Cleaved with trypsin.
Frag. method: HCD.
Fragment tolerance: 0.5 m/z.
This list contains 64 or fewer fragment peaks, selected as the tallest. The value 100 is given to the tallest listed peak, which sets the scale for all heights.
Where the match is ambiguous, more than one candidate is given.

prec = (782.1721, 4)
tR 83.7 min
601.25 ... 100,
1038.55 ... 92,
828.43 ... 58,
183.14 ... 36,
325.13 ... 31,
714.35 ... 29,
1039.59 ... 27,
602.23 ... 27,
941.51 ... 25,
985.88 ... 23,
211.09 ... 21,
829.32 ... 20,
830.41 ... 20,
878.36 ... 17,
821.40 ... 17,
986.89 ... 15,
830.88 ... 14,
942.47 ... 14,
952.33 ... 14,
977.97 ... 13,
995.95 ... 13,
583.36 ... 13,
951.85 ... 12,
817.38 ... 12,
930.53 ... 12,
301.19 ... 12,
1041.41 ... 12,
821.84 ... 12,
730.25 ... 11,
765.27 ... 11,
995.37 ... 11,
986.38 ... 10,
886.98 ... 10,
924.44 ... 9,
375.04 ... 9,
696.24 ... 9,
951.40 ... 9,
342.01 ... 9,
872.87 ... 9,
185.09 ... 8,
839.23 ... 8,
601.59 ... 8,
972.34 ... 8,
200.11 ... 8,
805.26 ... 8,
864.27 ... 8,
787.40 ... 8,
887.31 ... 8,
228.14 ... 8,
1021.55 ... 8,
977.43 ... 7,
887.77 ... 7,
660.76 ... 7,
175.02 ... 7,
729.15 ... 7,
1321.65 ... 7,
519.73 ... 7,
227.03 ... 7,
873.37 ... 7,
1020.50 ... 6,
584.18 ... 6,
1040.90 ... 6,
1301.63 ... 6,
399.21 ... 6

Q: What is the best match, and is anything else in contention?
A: KLNNLSFLYLDHNSLESVPLNLPESLR (confidence 99%)

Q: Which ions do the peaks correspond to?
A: 601.25 is y5, 1038.55 is y9, 828.43 is y7, 714.35 is y6, 1039.59 is y9 isotope, 941.51 is y8, 829.32 is y7 isotope, 821.40 is b14-18(2+), 830.88 is b14(2+), 942.47 is y8 isotope, 583.36 is b5, 817.38 is b7, 930.53 is b8, 301.19 is y5(2+), 995.37 is b17(2+), 886.98 is b15(2+), 924.44 is y8-17 or y24(3+), 951.40 is b16(2+) or y17-18(2+), 787.40 is b13(2+), 1021.55 is y9-17, 175.02 is y1, 1321.65 is b11, 519.73 is y9(2+), 1020.50 is y9-18, 584.18 is b5 isotope

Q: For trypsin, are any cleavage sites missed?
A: The sequence shows 1: after K1.

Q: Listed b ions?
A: b5, b7, b8, b11, b13, b14, b15 and b17.